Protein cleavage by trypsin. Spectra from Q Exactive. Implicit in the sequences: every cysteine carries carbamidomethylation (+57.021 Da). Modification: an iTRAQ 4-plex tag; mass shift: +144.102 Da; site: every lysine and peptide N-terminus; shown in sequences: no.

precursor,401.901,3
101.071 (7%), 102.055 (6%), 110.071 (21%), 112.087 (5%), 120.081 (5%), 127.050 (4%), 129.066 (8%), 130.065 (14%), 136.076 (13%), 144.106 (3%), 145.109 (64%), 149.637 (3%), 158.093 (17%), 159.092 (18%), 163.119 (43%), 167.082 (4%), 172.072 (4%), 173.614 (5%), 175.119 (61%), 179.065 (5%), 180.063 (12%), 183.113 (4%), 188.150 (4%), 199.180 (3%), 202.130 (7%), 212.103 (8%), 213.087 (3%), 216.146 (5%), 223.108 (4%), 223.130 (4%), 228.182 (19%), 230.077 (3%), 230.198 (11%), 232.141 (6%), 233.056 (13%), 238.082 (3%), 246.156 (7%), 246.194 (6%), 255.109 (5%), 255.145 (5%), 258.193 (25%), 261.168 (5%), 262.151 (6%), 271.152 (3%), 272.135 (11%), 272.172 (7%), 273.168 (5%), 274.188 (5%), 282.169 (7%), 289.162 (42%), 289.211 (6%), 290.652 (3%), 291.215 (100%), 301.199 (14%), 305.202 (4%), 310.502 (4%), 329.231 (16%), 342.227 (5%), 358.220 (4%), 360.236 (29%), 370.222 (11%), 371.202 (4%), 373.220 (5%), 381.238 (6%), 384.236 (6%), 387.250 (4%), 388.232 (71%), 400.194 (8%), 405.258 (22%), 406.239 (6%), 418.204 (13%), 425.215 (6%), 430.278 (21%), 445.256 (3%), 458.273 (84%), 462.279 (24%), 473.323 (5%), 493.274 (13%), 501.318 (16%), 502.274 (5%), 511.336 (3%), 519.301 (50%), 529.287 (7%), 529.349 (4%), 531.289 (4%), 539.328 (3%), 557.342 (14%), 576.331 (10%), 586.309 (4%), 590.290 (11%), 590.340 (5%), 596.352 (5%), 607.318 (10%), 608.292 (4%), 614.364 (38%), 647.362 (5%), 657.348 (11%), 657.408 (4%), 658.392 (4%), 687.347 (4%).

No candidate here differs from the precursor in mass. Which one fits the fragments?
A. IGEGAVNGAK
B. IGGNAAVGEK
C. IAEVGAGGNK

Choice C, IAEVGAGGNK. Number of matched b and y ions: 2 for A, 2 for B and 11 for C.

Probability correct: 0.99
Assigned peaks: 101.071 GA-CO internal, 102.055 imm(E), 129.066 GA internal, 145.109 whole tag, 172.072 GN internal, 223.130 y3-NH3(2+), 230.198 a1, 258.193 b1, 274.188 y1-NH3, 291.215 y1, 329.231 b2, 387.250 y2-H2O, 388.232 y2-NH3, 405.258 y2, 430.278 a3, 445.256 y3-NH3, 458.273 b3, 462.279 y3, 502.274 y4-NH3, 519.301 y4, 529.349 a4, 539.328 b4-H2O, 557.342 b4, 590.340 y5, 596.352 b5-H2O, 614.364 b5, 647.362 y6